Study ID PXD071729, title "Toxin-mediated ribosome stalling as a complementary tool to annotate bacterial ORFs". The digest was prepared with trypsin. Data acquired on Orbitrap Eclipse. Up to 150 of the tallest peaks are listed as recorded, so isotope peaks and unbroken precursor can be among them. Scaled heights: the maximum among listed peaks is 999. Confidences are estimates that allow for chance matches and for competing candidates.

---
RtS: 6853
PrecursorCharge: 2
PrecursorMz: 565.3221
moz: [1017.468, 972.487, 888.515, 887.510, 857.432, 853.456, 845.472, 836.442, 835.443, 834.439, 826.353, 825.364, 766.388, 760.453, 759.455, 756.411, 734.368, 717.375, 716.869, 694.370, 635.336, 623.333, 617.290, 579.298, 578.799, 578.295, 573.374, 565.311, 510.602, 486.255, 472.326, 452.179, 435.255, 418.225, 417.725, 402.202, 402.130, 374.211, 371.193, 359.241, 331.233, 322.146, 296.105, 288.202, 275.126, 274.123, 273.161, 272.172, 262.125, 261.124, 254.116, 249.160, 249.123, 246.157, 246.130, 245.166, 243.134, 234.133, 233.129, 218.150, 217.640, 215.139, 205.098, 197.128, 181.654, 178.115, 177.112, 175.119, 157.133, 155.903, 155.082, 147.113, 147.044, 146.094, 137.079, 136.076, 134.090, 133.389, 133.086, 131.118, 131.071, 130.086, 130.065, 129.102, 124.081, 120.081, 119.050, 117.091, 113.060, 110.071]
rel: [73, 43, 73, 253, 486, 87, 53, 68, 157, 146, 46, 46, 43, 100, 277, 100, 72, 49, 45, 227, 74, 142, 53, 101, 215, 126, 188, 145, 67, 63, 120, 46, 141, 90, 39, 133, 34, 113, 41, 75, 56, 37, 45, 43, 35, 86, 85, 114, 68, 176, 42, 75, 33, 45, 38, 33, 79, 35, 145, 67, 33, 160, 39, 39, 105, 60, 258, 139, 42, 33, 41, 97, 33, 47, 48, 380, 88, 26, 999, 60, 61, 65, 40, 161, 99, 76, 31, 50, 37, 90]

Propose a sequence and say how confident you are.
LEQWTLLAR [high]

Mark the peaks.
y1	175.119
y2	246.157
y3	359.241
y4	472.326
y5	573.374
y6	759.455
y7	887.510
b2	243.134
b3	371.193
y7-H2O^2	435.255
a2	215.139
y6 13C	760.453
y7 13C	888.515

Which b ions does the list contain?
b2 and b3.

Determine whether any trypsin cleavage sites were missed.
None.

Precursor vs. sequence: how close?
Calc. m/z 565.3218, error +0.4 ppm.